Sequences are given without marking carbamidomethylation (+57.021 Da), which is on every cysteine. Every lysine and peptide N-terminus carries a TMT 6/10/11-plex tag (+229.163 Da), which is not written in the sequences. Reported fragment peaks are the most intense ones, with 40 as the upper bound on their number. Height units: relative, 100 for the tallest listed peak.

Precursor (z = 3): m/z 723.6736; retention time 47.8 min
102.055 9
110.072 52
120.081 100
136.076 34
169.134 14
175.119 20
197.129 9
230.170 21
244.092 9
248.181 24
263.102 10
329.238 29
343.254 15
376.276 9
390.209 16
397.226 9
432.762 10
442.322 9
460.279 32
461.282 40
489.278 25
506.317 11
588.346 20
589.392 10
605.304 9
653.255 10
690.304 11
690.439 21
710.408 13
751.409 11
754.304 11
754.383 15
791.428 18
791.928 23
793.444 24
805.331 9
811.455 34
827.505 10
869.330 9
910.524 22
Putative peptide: IYFGTVFDQDTSDEM[+15.9949]R
Est. probability: 99%
Modifications: oxidation on M15; Calculated mass: 2167.9935 Da; Precursor error: +2.5 ppm; Matched intensity: 45%; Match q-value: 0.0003; Protein: Cell division protein FtsZ (ftsZ, A0A6P1ZMH0); Organism: Oceanidesulfovibrio marinus; Neutral mass: 2167.999 Da; Residues the ladder does not order: F3-G4, F7-Q9, S12-M15
Fragment ions:
102.06,imm. E
120.08,imm. F
136.08,imm. Y
175.12,y1
230.17,tag ion
343.25,b1
506.32,b2
653.26,y5
690.30,y6-64
710.41,b4
754.30,y6
793.44,b5-18
805.33,y7-64
811.46,b5
869.33,y7
910.52,b6

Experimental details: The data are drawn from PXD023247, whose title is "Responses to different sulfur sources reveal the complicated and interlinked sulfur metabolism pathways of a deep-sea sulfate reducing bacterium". The sample comes from Oceanidesulfovibrio marinus. Conditions of this sample: run type: fraction series; strain: CS1; material: cells. enzyme=trypsin. Setup: Q Exactive Plus, HCD.